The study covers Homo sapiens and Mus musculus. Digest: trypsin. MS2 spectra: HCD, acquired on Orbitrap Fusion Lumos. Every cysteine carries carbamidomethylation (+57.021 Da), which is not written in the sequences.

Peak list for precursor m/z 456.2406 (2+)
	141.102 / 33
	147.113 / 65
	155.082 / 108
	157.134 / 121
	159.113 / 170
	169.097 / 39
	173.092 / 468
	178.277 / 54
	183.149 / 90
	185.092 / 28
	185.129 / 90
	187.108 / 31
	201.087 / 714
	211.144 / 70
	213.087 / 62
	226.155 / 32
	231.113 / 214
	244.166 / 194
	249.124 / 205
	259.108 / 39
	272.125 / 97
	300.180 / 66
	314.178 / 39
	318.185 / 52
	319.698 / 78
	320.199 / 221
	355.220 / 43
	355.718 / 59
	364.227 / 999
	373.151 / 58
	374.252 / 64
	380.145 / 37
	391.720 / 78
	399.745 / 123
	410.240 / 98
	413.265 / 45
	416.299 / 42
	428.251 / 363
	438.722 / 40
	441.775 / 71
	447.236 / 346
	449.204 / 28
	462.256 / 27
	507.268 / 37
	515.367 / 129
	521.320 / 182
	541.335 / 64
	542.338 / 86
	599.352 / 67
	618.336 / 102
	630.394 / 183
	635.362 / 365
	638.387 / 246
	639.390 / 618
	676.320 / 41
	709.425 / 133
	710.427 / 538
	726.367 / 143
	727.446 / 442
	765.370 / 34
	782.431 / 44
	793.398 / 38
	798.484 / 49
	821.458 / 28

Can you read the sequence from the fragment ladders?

Neutral precursor mass: 910.467 Da, from m/z 456.2406 at charge 2+.

y-ion series, C-terminus onward, starting at 19.018 (water plus a proton):
y1 147.113: +128.095 = K
y3 374.252: +227.139 = a gap that could be A + R, or L/I + N, or Q + V
y4 521.320: +147.068 = F
y5 635.362: +114.042 = N
y6 782.431: +147.069 = F
The whole peptide (MH+) lies 129.04 above the last y ion, matching E

Sequence with mass gaps: EFNF{227.139}K.

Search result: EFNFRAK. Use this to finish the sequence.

227.139 Da is RA, whose residues add up to 227.138.
The whole peptide comes to 910.466 Da, against 910.467 measured.

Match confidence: firm
Interpreted peaks: y_1 +K = 147.113; y_3 +RA = 374.252; y_4 +F = 521.320; y_5 +N = 635.362; y_5^2 = 318.185; y_6 +F = 782.431; y_6^2 = 391.720; b_6 = 765.370; y_5-17 = 618.336; b_2-18 = 259.108; b_3-18 = 373.151; b_5-18 = 676.320; a_2 = 249.124; parent-18^2 = 447.236
Probably co-isolated: AEAPLPSPK (2+), giving b_2 = 201.087; y_2 = 244.166; b_3 = 272.125; y_4 = 428.251; y_5 = 541.335; y_6 = 638.387; y_7 = 709.425